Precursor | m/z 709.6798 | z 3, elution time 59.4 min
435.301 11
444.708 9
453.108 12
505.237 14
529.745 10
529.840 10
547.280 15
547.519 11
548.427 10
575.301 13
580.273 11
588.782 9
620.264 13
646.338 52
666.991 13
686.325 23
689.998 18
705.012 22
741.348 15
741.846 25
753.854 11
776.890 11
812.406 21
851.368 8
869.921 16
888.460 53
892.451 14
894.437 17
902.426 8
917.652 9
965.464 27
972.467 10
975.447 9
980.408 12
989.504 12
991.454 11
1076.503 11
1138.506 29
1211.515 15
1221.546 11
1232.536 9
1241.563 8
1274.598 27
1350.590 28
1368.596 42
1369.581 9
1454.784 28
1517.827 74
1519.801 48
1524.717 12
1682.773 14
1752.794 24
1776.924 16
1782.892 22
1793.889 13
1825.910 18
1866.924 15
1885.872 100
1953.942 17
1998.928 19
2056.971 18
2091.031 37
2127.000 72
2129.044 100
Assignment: AGLM[Oxidation]DVKYDETELAIEADK (confidence 0.99)
Mods: oxidation on M4 | Theoretical neutral mass: 2126.0089 Da | Mass error: +4.1 ppm | Cleavages seen: 11 of 18 | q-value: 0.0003 | Stretches of unproven order: A1-G2, V6-Y8, I15-K19
Ions assigned: b9²⁺ 505.237 | y5 575.301 | y6 646.338 | y17³⁺ 666.991 | b13²⁺ 741.348 | b13²⁺+i 741.846 | y14²⁺ 812.406 | y15²⁺ 869.921 | y8 888.460 | b8 894.437 | y9 989.504 | b9-H2O 991.454 | b10 1138.506 | b11-H2O 1221.546 | b12-H2O 1350.590 | b12 1368.596 | y16 1885.872 | prec 2127.000

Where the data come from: The sample was digested using trypsin. The measurements were made on timsTOF Pro.